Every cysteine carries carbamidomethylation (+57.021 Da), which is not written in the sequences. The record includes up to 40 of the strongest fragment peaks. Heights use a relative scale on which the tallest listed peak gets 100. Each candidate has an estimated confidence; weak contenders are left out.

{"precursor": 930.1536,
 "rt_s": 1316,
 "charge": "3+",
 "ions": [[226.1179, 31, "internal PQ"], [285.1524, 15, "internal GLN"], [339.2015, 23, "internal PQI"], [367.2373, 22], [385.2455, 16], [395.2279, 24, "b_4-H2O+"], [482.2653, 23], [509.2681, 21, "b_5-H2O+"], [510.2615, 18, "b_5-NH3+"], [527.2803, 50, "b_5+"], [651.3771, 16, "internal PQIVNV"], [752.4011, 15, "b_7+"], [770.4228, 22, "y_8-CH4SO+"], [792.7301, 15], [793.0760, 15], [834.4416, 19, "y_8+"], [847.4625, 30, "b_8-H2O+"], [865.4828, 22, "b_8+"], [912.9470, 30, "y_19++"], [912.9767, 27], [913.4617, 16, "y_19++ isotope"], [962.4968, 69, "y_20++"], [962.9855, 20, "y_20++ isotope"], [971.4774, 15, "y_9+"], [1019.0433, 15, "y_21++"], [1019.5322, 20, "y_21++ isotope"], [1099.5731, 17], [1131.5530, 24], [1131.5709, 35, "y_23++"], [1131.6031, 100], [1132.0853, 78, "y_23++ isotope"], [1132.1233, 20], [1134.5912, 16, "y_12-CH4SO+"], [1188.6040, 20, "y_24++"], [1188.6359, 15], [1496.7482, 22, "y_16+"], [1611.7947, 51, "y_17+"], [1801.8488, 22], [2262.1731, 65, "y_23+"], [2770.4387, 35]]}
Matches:
1. ELGLNPQIVNVN(deam)GGAIAVGHPLGM(ox)SGTR (good)
Modified residues: deamidation on N12 and oxidation on M24 | Elemental formula: C119H198N36O39S | Theoretical neutral mass: 2787.4338 Da | Share of listed intensity explained: 69% | Bond coverage: 9 of 27 | Neutral mass: 2787.439 Da

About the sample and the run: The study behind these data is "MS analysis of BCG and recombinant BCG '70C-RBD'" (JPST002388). The study checks expression of a recombinant fusion protein (MPB70 C-terminal region with the SARS-CoV-2 spike receptor-binding domain) in Mycobacterium bovis BCG. Culture filtrate and cell lysate of parental BCG and recombinant BCG 70C-RBD were separated by SDS-PAGE, and bands near 40 and 60 kDa were analysed by LC-MS/MS. Sample details: organism: Mycobacterium bovis BCG; medium: Sauton medium; extract: SDS-PAGE gel band, in-gel trypsin digest. Digestion protease: trypsin. Instrument: TripleTOF 5600.